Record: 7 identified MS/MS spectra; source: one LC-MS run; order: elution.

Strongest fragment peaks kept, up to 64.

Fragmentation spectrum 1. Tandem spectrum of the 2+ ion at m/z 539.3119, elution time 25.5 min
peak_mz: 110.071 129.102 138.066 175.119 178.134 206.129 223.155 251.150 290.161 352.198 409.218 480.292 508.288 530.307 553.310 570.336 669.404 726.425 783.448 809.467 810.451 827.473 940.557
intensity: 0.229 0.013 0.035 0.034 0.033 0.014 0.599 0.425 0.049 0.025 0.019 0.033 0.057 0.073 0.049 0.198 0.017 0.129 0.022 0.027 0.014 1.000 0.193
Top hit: HITGVPGIQR
Probability correct: 99%
Alternative assignments: n/a
Matched peaks:
H immonium	110.071
y1	175.119
a2	223.155
b2	251.150
b3	352.198
b4	409.218
a5	480.292
b5	508.288
prec-H2O++	530.307
y5-NH3	553.310
y5	570.336
y6	669.404
y7	726.425
y8-H2O	809.467
y8-NH3	810.451
y8	827.473
y9	940.557

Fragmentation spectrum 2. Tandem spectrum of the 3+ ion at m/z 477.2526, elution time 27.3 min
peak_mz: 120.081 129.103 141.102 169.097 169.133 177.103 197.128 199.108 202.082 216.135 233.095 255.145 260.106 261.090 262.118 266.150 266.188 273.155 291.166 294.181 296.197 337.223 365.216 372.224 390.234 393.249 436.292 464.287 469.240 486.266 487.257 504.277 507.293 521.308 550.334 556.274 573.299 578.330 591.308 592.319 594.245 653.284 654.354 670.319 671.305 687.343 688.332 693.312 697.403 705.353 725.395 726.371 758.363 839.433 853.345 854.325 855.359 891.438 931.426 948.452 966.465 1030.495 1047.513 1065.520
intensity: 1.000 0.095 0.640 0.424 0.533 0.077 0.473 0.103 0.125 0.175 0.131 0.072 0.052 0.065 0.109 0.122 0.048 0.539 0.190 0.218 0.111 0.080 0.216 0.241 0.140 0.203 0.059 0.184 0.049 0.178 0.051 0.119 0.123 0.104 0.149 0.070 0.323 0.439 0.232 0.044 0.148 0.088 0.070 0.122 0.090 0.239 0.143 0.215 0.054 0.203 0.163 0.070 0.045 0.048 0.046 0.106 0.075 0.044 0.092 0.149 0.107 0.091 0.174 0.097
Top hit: APPVVGGFNSNVGSK
Probability correct: 98%
Alternative assignments: n/a
Matched peaks:
F immonium	120.081
y1-H2O	129.103
a2	141.102
b2	169.097
PV-CO internal	169.133
PV internal	197.128
NS internal	202.082
y2-H2O	216.135
FN internal	262.118
b3	266.150
y3-H2O	273.155
y3	291.166
PPV internal	294.181
PVV internal	296.197
a4	337.223
b4	365.216
y4-H2O	372.224
y4	390.234
PPVV internal	393.249
a5	436.292
b5	464.287
y5-H2O	486.266
y5-NH3	487.257
y5	504.277
PPVVGG internal	507.293
b6	521.308
a7	550.334
y6-H2O	573.299
b7	578.330
y6	591.308
y7-H2O	687.343
y7-NH3	688.332
a8	697.403
y7	705.353
b8	725.395
b9	839.433
y9-H2O	891.438
y10-H2O	948.452
y10	966.465
y11-H2O	1047.513
y11	1065.520

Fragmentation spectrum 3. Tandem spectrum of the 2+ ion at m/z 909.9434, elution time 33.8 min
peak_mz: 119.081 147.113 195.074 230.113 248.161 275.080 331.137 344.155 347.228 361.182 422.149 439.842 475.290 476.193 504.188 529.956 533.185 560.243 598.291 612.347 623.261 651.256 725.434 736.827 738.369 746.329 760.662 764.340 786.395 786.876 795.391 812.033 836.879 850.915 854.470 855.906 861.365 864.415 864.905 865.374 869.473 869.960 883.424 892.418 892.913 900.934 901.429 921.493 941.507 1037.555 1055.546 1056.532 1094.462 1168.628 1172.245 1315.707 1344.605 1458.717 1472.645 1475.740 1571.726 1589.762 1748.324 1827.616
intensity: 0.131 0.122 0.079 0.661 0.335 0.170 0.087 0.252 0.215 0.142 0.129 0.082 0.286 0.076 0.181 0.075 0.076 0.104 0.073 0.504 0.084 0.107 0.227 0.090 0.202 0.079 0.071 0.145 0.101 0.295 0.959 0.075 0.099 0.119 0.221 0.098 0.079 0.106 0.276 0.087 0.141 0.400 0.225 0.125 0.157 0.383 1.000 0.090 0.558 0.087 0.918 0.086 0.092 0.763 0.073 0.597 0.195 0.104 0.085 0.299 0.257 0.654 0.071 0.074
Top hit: TQNC[Carbamidomethyl]FLNSEIHQVTK
Probability correct: 99%
Alternative assignments: n/a
Matched peaks:
y1	147.113
b2	230.113
y2	248.161
NC[Carbamidomethyl] internal	275.080
b3	344.155
y3	347.228
NC[Carbamidomethyl]F internal	422.149
y4	475.290
a4	476.193
b4	504.188
y5	612.347
a5	623.261
b5	651.256
y6	725.434
b12++	736.827
y12++	738.369
b6-H2O	746.329
b6	764.340
y13-H2O++	786.395
y13-NH3++	786.876
y13++	795.391
b14++	836.879
y14-NH3++	850.915
y7	854.470
b7-NH3	861.365
prec-H2O++	900.934
prec-NH3++	901.429
y8	941.507
y9-H2O	1037.555
y9	1055.546
b9	1094.462
y10	1168.628
y11	1315.707
b11	1344.605
y12-NH3	1458.717
b12	1472.645
y12	1475.740
b13	1571.726
y13	1589.762

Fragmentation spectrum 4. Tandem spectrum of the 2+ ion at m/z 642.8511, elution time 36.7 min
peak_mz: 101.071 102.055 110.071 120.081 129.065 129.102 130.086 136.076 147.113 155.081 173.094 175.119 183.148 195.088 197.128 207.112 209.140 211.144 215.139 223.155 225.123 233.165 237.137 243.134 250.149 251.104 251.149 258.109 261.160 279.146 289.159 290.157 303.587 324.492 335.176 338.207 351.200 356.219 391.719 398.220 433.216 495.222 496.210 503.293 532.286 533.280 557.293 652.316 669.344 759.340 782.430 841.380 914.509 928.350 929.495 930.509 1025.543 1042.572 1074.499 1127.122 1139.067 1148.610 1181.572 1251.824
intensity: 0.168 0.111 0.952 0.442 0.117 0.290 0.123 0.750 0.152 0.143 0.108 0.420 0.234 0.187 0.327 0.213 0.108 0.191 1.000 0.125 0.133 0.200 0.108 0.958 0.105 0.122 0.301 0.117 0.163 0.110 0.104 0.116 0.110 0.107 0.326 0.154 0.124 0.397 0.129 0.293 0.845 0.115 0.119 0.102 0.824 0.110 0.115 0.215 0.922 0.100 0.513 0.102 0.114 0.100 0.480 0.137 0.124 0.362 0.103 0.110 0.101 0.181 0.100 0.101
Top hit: ELIFLHVGSNR
Probability correct: 90%
Alternative assignments: n/a
Matched peaks:
a1	102.055
H immonium	110.071
F immonium	120.081
y1	175.119
HV-CO internal	209.140
a2	215.139
LH-CO internal	223.155
b2-H2O	225.123
IF-CO internal	233.165
HV internal	237.137
b2	243.134
LH internal	251.149
IF internal	261.160
y2	289.159
y6++	335.176
b3-H2O	338.207
b3	356.219
y7++	391.719
FLH internal	398.220
y4	433.216
b4	503.293
y5	532.286
y6-NH3	652.316
y6	669.344
y7	782.430
y8	929.495
y9-NH3	1025.543
y9	1042.572

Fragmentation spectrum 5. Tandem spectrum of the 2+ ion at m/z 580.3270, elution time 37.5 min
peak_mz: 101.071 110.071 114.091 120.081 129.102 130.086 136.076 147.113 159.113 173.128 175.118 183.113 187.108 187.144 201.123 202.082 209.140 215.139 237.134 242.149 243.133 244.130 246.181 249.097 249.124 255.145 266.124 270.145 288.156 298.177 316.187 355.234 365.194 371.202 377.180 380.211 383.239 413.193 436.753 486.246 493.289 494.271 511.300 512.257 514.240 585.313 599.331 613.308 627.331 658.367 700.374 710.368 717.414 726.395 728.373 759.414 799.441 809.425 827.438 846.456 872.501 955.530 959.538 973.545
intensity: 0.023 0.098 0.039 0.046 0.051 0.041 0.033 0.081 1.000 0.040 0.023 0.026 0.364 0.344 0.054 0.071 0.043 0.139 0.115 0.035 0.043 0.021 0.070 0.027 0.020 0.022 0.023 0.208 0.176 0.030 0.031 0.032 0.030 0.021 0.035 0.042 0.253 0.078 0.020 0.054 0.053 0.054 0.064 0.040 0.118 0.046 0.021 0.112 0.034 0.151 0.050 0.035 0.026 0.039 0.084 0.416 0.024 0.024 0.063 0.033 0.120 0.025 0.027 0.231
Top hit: SVTLTFQHVK
Probability correct: 99%
Alternative assignments: n/a
Matched peaks:
Q immonium	101.071
H immonium	110.071
F immonium	120.081
y1-H2O	129.102
y1-NH3	130.086
y1	147.113
a2	159.113
VT-CO internal	173.128
VT-H2O internal	183.113
b2	187.108
TL-CO internal	187.144
VT internal	201.123
HV-CO internal	209.140
TL internal	215.139
HV internal	237.134
y2	246.181
TF internal	249.124
QH internal	266.124
b3-H2O	270.145
b3	288.156
TLT-H2O internal	298.177
TLT internal	316.187
QHV internal	365.194
y6-H2O++	371.202
TFQ internal	377.180
y6++	380.211
y3	383.239
FQH internal	413.193
y7++	436.753
y4-H2O	493.289
y4-NH3	494.271
y4	511.300
TFQH internal	514.240
y5	658.367
y6	759.414
y7	872.501
y8-H2O	955.530
y8	973.545

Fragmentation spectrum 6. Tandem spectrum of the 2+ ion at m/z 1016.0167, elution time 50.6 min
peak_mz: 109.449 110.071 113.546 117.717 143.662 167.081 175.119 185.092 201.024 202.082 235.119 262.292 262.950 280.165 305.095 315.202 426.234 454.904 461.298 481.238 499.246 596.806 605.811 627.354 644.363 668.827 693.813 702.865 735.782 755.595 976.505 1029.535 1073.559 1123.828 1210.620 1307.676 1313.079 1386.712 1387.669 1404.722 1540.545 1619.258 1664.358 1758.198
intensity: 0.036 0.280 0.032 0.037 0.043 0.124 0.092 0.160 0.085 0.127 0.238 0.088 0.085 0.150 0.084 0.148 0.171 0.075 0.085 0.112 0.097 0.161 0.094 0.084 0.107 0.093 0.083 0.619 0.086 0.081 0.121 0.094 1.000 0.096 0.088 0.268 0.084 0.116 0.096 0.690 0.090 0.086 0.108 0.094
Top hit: NSPSLQPPHPGSSTPTLASR
Probability correct: 90%
Alternative assignments: n/a
Matched peaks:
H immonium	110.071
SP-H2O internal	167.081
y1	175.119
SP internal	185.092
b2	202.082
PH internal	235.119
PSLQ internal	426.234
b5-H2O	481.238
b5	499.246
y12-H2O++	596.806
y12++	605.811
y6-NH3	627.354
y14++	702.865
y10	976.505
y11	1073.559
y12	1210.620
y13	1307.676
y14-H2O	1386.712
b14	1387.669
y14	1404.722

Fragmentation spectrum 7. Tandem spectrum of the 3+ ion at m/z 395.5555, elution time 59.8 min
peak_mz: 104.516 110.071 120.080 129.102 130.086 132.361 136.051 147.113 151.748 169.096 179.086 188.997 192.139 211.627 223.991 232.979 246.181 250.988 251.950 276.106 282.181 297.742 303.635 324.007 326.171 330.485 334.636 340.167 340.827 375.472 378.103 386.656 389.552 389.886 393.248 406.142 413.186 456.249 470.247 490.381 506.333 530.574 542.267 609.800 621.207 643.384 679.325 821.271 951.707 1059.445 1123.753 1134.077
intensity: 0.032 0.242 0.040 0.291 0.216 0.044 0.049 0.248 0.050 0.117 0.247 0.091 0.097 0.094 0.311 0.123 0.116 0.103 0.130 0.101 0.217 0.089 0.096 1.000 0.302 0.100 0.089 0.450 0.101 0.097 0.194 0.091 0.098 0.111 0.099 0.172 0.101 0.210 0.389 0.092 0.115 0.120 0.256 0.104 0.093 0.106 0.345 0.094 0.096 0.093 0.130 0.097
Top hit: RPNSSHLFVK
Probability correct: 99%
Alternative assignments: n/a
Matched peaks:
H immonium	110.071
F immonium	120.080
y1-H2O	129.102
y1-NH3	130.086
y1	147.113
y2	246.181
b6++	340.167
prec-H2O+++	389.552
prec-H2O+++ 13C	389.886
y3	393.248
b8++	470.247
y4	506.333
b5	542.267
y5	643.384
b6	679.325

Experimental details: Conditions of this sample: run type: standard. MS2 fragmentation method: HCD. Source: synthetic peptides.